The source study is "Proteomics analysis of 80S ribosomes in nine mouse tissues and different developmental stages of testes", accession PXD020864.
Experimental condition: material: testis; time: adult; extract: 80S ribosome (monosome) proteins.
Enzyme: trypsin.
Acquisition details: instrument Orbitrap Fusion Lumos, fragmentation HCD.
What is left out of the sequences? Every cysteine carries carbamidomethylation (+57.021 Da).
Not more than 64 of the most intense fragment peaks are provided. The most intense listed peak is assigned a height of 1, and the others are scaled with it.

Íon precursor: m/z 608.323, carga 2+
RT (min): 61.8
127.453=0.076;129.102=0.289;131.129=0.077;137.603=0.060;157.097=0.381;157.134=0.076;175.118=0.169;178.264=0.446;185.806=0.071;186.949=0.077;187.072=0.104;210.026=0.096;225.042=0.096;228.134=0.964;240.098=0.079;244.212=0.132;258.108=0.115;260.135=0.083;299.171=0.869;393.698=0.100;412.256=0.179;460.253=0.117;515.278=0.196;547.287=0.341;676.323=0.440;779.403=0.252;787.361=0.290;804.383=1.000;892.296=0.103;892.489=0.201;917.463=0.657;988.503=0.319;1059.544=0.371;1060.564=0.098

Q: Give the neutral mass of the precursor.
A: 1214.631 Da, which is the difference m/z − 1.00728 multiplied by 2.

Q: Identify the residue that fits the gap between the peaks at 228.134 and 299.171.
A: gap=71.037; residue=alanine (A); residue mass=71.037

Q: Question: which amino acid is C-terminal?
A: That is arginine (R).

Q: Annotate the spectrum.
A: [(175.118, "y1+"), (460.253, "y4+"), (547.287, "y5+"), (676.323, "y6+"), (804.383, "y7+"), (917.463, "y8+"), (988.503, "y9+"), (1059.544, "y10+"), (157.097, "b1+"), (228.134, "b2+"), (299.171, "b3+"), (412.256, "b4+"), (787.361, "y7-NH3+"), (129.102, "a1+"), (240.098, "internal QE-H2O"), (258.108, "internal QE")]

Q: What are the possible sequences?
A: {"[Carbamyl]-LAAIQESGVER": "90%"}